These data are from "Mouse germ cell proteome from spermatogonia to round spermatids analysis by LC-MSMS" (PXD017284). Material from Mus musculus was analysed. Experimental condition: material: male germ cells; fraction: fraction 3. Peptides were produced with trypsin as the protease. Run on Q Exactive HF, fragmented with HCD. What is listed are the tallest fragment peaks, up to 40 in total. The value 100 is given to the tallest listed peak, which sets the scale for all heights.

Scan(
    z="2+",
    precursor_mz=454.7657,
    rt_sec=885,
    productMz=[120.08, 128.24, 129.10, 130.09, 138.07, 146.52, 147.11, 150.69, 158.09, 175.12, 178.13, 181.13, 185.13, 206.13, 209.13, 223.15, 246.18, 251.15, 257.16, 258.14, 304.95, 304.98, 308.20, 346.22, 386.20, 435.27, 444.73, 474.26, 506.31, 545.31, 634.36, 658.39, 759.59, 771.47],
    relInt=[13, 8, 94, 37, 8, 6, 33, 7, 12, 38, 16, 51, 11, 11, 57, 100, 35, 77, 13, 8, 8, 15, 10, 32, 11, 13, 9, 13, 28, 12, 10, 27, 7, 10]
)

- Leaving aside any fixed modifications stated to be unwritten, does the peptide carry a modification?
  The answer is no.

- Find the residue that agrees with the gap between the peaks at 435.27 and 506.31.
  The interval measures 71.04 and matches alanine (A), residue mass 71.04.

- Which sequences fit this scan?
  HLLAAQQK
Posterior probability: 99%
Competing matches: none close

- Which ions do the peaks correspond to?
  223.15 a2
129.10 y1-H2O
251.15 b2
130.09 y1-NH3
147.11 y1
346.22 b3-H2O
506.31 b5
658.39 y6
435.27 b4
474.26 y4
257.16 y2-H2O
545.31 y5
386.20 y3-NH3
185.13 internal LA
634.36 b6
771.47 y7
258.14 y2-NH3

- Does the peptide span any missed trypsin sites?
  Missed sites: 0.

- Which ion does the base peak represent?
  At m/z 223.15 the ion is a2, which denotes the first 2 residues (HL), charge 1+, minus CO.

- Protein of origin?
  Sodium channel and clathrin linker 1 (Sclt1, G5E861), residues 579 to 586.

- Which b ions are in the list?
  b2, b4, b5 and b6.